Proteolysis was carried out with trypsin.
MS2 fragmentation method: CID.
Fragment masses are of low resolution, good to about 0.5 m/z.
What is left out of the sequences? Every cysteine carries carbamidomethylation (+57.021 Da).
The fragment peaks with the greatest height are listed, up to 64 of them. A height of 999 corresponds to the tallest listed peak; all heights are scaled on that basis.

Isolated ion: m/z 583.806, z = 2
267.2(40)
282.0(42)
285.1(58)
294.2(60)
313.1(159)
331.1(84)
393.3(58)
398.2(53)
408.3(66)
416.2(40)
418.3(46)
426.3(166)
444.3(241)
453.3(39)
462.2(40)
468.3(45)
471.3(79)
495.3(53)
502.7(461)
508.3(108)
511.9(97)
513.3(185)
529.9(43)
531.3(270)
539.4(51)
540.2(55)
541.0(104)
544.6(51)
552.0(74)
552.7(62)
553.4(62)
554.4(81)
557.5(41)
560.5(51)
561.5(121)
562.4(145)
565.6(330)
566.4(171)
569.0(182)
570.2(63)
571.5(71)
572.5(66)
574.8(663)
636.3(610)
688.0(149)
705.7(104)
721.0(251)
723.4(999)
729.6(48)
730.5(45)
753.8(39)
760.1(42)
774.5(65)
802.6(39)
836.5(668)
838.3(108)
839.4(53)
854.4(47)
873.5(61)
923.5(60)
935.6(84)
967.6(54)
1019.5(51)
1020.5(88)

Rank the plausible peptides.
GSSVISGADVFK, 99%

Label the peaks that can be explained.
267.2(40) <unknown>
282.0(42) <unknown>
285.1(58) <unknown>
294.2(60) <y2>
313.1(159) <b4-H2O>
331.1(84) <b4>
393.3(58) <y3>
398.2(53) <unknown>
408.3(66) <unknown>
416.2(40) <a5>
418.3(46) <unknown>
426.3(166) <b5-H2O>
444.3(241) <b5>
453.3(39) <unknown>
462.2(40) <unknown>
468.3(45) <y9++>
471.3(79) <unknown>
495.3(53) <unknown>
502.7(461) <y10-H2O++>
508.3(108) <y4>
511.9(97) <y10++>
513.3(185) <b6-H2O>
529.9(43) <unknown>
531.3(270) <b6>
539.4(51) <unknown>
540.2(55) <unknown>
541.0(104) <unknown>
544.6(51) <unknown>
552.0(74) <unknown>
552.7(62) <unknown>
553.4(62) <unknown>
554.4(81) <unknown>
557.5(41) <unknown>
560.5(51) <unknown>
561.5(121) <unknown>
562.4(145) <unknown>
565.6(330) <unknown>
566.4(171) <unknown>
569.0(182) <unknown>
570.2(63) <unknown>
571.5(71) <unknown>
572.5(66) <unknown>
574.8(663) <precursor-H2O++>
636.3(610) <y6>
688.0(149) <unknown>
705.7(104) <unknown>
721.0(251) <unknown>
723.4(999) <y7>
729.6(48) <unknown>
730.5(45) <unknown>
753.8(39) <unknown>
760.1(42) <unknown>
774.5(65) <unknown>
802.6(39) <unknown>
836.5(668) <y8>
838.3(108) <unknown>
839.4(53) <unknown>
854.4(47) <unknown>
873.5(61) <b10>
923.5(60) <unknown>
935.6(84) <y9>
967.6(54) <unknown>
1019.5(51) <unknown>
1020.5(88) <b11>

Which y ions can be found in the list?
y2, y3, y4, y6, y7, y8, y9 and y10.

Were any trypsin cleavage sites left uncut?
No missed sites.